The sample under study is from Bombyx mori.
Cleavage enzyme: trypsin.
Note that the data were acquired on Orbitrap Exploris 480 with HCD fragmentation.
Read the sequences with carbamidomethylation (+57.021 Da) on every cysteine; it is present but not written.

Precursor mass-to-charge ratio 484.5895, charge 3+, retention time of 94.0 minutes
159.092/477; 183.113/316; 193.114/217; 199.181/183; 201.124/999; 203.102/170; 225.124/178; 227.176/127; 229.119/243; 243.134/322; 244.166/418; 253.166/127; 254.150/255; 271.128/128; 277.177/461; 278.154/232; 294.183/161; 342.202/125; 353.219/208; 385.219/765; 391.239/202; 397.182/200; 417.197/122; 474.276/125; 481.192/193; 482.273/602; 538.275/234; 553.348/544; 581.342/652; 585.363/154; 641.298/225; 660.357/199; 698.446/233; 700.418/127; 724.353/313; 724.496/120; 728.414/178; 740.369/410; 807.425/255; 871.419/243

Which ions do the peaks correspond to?
278.154,y2
391.239,y3
538.275,y4
724.353,y5
871.419,y6
385.219,b3
193.114,b3(2+)
482.273,b4
581.342,b5
728.414,b6
474.276,y4-CH4SO
660.357,y5-CH4SO
807.425,y6-CH4SO
253.166,b2-NH3
553.348,a5
700.418,a6
481.192,internal FWM(+15.99)
159.092,imm. W

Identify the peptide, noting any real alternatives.
LRDPVFWM(+15.99)IMK
Chance of being right: 98%

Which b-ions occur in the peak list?
b3, b4, b5 and b6.

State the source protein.
Sex-specific storage-protein 1 (SP1, P09179), residues 424 to 434; the same sequence is also encoded elsewhere (other genes: 1).